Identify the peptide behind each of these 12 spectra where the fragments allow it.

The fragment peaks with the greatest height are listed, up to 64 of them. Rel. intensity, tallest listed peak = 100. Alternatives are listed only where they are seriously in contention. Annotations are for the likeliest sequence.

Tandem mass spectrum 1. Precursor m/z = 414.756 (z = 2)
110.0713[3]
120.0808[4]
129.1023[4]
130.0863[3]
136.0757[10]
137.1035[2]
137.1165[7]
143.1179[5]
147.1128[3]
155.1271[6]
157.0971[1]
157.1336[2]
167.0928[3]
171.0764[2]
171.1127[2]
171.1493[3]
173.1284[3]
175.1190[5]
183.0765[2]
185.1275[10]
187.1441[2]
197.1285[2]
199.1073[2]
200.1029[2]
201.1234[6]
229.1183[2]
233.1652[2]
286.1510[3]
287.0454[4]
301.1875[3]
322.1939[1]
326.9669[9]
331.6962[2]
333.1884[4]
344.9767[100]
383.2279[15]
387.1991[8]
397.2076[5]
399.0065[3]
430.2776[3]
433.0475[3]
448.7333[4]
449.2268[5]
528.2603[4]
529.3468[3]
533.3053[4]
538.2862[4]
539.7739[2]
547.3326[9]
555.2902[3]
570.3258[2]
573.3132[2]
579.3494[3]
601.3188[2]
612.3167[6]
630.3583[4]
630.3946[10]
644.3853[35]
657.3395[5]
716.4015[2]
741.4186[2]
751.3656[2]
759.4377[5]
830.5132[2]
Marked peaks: no ion series assigned
Hits: no peptide assigned

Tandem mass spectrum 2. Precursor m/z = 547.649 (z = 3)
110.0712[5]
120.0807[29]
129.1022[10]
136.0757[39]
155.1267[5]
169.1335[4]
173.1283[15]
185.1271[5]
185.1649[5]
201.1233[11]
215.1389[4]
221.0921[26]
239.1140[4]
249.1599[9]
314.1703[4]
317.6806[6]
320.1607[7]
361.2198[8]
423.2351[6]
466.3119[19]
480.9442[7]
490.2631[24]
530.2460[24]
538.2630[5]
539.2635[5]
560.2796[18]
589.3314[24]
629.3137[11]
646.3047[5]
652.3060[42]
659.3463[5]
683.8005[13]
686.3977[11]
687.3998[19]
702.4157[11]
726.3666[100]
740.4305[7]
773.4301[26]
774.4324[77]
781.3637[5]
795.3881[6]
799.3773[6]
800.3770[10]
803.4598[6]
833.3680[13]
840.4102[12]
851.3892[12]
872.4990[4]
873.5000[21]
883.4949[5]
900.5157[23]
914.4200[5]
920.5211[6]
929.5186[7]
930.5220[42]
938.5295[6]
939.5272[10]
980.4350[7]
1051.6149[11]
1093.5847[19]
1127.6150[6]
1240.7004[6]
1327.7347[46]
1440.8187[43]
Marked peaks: {"y3+ +VSR": 361.2198, "y4+ +E": 490.2631, "y5+ +V": 589.3314, "y6+ +L": 702.4157, "y7+ +T": 803.4598, "y8+ +P": 900.5157, "b7+": 740.4305, "b9+ +PT": 938.5295, "b10+ +L": 1051.6149, "y8-NH3+": 883.4949, "b9-H2O+": 920.5211, "b9+ 13C": 939.5272}
Hits:
  KVPQVSTPTLVEVSR at M+1 (confidence 85%)

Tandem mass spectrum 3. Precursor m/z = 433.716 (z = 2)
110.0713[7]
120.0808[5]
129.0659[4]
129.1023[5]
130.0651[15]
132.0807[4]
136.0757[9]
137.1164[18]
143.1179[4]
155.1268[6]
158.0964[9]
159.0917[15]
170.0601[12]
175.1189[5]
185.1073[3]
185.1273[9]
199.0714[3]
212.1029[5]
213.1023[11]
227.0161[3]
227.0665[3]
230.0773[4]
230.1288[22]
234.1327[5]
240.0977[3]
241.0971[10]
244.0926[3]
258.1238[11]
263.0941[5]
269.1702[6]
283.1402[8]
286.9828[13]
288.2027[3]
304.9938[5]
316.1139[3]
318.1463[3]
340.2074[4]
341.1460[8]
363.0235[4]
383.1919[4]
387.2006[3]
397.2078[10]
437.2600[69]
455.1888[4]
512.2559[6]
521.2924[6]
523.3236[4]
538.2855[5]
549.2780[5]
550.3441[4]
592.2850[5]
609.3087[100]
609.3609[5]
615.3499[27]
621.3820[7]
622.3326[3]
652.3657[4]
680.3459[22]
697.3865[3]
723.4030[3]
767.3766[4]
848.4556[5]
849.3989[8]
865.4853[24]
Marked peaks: {"y1+ +K[+8.0142]": 155.1268, "y2+ +N": 269.1702, "y4+ +NE": 512.2559, "y5+ +P": 609.3087, "y6+ +A": 680.3459, "b2+ +WA": 258.1238, "y1-H2O+": 137.1164, "y5-NH3+": 592.2850, "a2+": 230.1288, "internal APN": 283.1402, "internal PNE": 341.1460, "internal PNEN": 455.1888, "immonium W": 159.0917}
Hits:
  WAPNENK[+8.0142] (confidence 99%)

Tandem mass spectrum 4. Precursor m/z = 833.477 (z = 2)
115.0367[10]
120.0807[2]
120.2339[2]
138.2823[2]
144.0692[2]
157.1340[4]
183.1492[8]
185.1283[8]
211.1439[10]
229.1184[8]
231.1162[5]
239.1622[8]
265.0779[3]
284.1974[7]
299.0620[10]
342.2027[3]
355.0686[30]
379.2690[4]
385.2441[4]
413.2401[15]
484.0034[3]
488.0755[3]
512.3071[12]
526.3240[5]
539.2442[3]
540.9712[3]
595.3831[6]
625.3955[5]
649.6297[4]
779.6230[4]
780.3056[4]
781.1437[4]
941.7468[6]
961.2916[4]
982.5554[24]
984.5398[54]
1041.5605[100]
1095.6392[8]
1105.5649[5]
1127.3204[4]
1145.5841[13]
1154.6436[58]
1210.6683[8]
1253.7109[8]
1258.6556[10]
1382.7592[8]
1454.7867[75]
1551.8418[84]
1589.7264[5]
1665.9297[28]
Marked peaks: {"y3+ +LSR[+10.0083]": 385.2441, "y5+ +PL": 595.3831, "y8+ +PYE": 984.5398, "y9+ +G": 1041.5605, "y10+ +L": 1154.6436, "y11+ +V": 1253.7109, "y12+ +E": 1382.7592, "b2+ +AL": 185.1283, "b3+ +V": 284.1974, "b4+ +E": 413.2401, "b5+ +V": 512.3071, "b6+ +L": 625.3955, "a2+": 157.1340, "internal PL-CO": 183.1492, "internal PL": 211.1439, "internal VE": 229.1184, "internal LVE": 342.2027}
Hits:
  ALVEVLGPYEPLLSR[+10.0083] (confidence 99%)

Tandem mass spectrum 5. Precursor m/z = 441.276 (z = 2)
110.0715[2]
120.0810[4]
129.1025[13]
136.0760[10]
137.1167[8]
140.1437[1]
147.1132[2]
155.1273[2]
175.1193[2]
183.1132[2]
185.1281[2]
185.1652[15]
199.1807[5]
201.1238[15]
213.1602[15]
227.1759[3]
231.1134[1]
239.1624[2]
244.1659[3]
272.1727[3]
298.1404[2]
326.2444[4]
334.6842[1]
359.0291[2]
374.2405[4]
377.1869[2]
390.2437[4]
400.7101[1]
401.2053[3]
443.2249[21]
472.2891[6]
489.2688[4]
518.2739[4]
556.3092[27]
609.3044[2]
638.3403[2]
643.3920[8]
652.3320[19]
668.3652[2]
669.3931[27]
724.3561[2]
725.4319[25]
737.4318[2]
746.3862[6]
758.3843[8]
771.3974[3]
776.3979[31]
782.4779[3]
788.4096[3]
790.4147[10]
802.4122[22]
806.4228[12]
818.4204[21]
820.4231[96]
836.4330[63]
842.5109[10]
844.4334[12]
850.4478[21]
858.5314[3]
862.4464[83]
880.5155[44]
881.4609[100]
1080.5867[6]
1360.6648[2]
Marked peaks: {"y1+ +R[+10.0083]": 185.1281, "y5+": 443.2249, "y6+ +I": 556.3092, "y7+ +I": 669.3931, "y8+ +L": 782.4779, "b2+ +VL": 213.1602, "b3+ +I": 326.2444, "a2+": 185.1652}
Hits:
  VLIIGSGGR[+10.0083] (confidence 75%)

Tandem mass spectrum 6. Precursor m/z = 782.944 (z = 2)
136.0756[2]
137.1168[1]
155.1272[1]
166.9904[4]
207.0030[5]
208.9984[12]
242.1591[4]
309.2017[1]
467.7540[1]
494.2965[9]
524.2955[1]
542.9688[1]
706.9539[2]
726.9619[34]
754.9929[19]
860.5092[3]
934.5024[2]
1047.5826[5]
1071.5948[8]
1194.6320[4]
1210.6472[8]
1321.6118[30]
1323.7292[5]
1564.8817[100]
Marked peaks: {"y1+ +K[+8.0142]": 155.1272, "y2+ +S": 242.1591, "y10+": 1071.5948, "b4+": 494.2965, "b9+": 934.5024, "b9++": 467.7540, "b10+ +L": 1047.5826, "b10++": 524.2955, "b11+ +Y": 1210.6472, "b12+ +I": 1323.7292, "y1-H2O+": 137.1168, "precursor+": 1564.8817, "immonium Y": 136.0756}
Hits:
  VR[+10.0083]LDPQSGALYISK[+8.0142] (confidence 90%)

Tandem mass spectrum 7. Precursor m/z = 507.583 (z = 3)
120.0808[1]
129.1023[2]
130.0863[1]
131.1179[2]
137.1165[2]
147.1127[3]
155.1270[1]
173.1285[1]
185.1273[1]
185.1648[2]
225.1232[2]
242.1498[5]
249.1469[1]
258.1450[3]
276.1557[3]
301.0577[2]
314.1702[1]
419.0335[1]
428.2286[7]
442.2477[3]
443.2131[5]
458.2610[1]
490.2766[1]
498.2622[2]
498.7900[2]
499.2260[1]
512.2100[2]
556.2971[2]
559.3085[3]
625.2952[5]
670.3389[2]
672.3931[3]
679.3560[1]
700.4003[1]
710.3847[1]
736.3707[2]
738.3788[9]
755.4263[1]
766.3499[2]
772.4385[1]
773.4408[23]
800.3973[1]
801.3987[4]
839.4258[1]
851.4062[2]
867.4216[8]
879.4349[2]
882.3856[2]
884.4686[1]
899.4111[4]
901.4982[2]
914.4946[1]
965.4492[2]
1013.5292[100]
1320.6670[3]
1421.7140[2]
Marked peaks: {"y1+ +R[+10.0083]": 185.1273, "y2+ +E": 314.1702, "y3+ +E": 443.2131, "y4+ +L": 556.2971, "y5+ +N": 670.3389, "y8+ +GGD": 899.4111, "b3+ +FR[+10.0083]N": 428.2286, "b6+ +PPG": 679.3560, "b7+ +G": 736.3707, "b8+ +D": 851.4062, "b9+ +N": 965.4492, "y8-NH3+": 882.3856, "immonium F": 120.0808}
Hits:
  FR[+10.0083]NPPGGDNLEER[+10.0083] (confidence 90%)

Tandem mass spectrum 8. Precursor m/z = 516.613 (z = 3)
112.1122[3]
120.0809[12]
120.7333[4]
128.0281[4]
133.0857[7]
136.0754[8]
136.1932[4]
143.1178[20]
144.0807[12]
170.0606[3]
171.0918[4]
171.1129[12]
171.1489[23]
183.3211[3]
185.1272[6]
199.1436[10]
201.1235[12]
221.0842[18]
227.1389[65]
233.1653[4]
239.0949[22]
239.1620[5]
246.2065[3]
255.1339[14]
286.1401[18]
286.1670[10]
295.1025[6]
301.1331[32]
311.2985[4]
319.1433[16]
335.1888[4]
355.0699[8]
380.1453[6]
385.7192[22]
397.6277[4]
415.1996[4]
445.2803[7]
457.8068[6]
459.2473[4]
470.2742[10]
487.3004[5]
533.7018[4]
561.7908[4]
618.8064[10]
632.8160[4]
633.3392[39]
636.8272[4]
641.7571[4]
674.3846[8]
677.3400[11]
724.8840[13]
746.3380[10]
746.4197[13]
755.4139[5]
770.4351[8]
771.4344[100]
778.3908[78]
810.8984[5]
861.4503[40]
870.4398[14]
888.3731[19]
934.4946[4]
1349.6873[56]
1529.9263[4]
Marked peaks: {"y1+ +R[+10.0083]": 185.1272, "y3+ +LF": 445.2803, "y5+ +YF": 755.4139, "y6+ +D": 870.4398, "y9++ +DDK[+8.0142]": 618.8064, "y10+ +L": 1349.6873, "y11++ +V": 724.8840, "b2+ +VV": 199.1436, "a2+": 171.1489, "immonium F": 120.0809, "immonium Y": 136.0754}
Hits:
  VVLDDK[+8.0142]DYFLFR[+10.0083] (confidence 99%)

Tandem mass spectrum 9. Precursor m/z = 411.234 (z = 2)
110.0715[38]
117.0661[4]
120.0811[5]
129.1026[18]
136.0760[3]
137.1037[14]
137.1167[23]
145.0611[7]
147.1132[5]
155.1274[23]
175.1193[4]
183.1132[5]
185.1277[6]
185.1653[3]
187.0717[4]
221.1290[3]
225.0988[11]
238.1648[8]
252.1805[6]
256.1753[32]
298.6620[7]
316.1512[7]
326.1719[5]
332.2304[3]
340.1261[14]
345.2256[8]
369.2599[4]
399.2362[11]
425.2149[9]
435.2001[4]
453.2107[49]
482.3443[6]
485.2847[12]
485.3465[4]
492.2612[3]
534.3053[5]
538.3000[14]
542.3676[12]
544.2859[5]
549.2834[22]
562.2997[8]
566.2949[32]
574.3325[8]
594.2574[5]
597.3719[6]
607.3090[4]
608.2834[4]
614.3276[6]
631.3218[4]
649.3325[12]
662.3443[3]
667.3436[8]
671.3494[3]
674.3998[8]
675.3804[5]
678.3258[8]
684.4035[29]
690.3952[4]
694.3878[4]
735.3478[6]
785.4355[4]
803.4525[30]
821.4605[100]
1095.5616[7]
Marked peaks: {"y1+ +K[+8.0142]": 155.1274, "y2+ +T": 256.1753, "y3+ +I": 369.2599, "y4+ +L": 482.3443, "y5+ +D": 597.3719, "y6+ +S": 684.4035, "b2+ +HS": 225.0988, "b3+ +D": 340.1261, "b4+ +L": 453.2107, "b5+ +I": 566.2949, "b6+ +T": 667.3436, "y1-H2O+": 137.1167, "y2-H2O+": 238.1648, "b4-H2O+": 435.2001, "b6-H2O+": 649.3325, "a4+": 425.2149, "a5+": 538.3000, "precursor+": 821.4605, "internal SDL": 316.1512, "immonium H": 110.0715}
Hits:
  HSDLITK[+8.0142] (confidence 99%)

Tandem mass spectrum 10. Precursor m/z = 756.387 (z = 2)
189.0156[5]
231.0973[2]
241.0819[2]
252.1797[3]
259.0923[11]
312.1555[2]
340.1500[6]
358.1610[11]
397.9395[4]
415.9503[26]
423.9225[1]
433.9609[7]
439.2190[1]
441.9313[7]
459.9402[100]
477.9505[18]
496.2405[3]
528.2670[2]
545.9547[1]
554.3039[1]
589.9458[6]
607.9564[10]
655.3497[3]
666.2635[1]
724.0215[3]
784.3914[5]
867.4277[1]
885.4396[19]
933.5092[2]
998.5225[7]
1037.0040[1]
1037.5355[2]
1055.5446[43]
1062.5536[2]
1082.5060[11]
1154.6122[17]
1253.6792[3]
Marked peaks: {"y2+ +PK[+8.0142]": 252.1797, "y5+ +SSQ": 554.3039, "y6+ +T": 655.3497, "y7+ +E": 784.3914, "y8+ +T": 885.4396, "y9+ +L": 998.5225, "y10+ +G": 1055.5446, "y11+ +V": 1154.6122, "y12+ +V": 1253.6792, "b2+ +EE": 259.0923, "b3+ +V": 358.1610, "y8-H2O+": 867.4277, "y10-H2O+": 1037.5355, "b2-H2O+": 241.0819, "b3-H2O+": 340.1500, "b4-H2O+": 439.2190, "b5-H2O+": 496.2405, "a2+": 231.0973}
Hits:
  EEVVGLTETSSQPK[+8.0142] (confidence 99%)

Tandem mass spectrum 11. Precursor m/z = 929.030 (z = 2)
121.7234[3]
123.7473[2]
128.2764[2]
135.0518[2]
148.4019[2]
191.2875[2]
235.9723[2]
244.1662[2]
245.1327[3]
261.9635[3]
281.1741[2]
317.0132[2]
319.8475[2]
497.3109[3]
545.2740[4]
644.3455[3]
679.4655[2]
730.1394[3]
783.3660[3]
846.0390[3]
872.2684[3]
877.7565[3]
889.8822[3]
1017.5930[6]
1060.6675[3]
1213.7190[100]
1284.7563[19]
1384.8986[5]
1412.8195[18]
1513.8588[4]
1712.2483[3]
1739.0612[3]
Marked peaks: {"y9+": 1017.5930, "y11+ +PV": 1213.7190, "y12+ +A": 1284.7563, "y14+ +GA": 1412.8195, "y15+ +T": 1513.8588, "b2+ +LM": 245.1327, "b7+": 644.3455}
Hits:
  LMVTGAAPVSATVLTFLR[+10.0083] (confidence 90%)

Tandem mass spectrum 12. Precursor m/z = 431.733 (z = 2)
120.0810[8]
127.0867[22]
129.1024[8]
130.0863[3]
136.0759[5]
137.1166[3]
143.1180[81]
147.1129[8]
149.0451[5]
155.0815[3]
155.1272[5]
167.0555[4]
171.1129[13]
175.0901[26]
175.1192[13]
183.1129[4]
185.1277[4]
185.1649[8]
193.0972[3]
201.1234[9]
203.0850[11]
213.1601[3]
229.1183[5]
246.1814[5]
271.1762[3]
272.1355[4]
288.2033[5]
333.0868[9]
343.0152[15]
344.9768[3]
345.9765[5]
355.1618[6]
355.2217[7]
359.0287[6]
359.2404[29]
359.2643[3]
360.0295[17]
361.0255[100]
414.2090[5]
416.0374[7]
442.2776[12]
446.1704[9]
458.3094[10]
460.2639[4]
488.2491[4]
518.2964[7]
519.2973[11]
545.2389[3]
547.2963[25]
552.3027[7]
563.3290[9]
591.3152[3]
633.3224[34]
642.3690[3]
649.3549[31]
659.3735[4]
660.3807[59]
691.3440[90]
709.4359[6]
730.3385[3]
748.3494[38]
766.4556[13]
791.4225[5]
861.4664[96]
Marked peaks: {"y1+ +K[+8.0142]": 155.1272, "y4+ +TGF": 460.2639, "y5+ +S": 547.2963, "y6+ +L": 660.3807, "y7+ +M": 791.4225, "b2+ +AM": 203.0850, "y1-H2O+": 137.1166, "y6-H2O+": 642.3690, "a2+": 175.0901, "immonium F": 120.0810}
Hits:
  AMLSTGFK[+8.0142] (confidence 85%)

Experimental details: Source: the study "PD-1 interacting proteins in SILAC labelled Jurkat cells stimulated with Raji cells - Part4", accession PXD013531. Taxonomy: Homo sapiens. Protein cleavage by trypsin. The instrument was Orbitrap Fusion Lumos. Note that fragments of known charge are reported as if singly charged.